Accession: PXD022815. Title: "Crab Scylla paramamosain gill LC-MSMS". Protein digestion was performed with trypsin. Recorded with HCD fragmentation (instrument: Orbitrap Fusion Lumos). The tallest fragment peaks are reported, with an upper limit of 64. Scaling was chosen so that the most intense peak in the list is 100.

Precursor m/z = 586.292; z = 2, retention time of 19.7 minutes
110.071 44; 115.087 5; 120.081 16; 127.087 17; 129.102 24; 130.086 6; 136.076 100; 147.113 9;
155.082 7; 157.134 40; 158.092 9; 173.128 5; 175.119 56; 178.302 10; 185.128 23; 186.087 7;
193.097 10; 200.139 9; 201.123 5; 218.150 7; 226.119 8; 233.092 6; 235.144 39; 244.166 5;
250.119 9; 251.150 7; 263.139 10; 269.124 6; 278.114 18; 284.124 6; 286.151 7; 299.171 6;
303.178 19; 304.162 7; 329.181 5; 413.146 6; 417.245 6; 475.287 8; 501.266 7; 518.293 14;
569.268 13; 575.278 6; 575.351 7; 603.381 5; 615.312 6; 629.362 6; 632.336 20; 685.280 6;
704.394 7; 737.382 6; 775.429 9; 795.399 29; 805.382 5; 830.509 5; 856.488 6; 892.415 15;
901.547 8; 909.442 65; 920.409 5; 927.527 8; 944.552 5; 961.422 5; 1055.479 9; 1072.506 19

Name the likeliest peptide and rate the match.
VYNYNTLER
Chance of being right: 0.99

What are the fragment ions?
136.076 imm. Y, 158.092 y1-NH3, 175.119 y1, 235.144 a2, 250.119 int. YN-CO, 263.139 b2, 278.114 int. YN, 286.151 y2-H2O, 304.162 y2, 329.181 int. NTL, 417.245 y3, 501.266 y4-NH3, 518.293 y4, 615.312 y5-NH3, 632.336 y5, 795.399 y6, 892.415 y7-NH3, 909.442 y7, 1055.479 y8-NH3, 1072.506 y8

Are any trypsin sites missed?
Missed cleavages: none.

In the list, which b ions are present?
b2.

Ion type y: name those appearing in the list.
y1, y2, y3, y4, y5, y6, y7 and y8.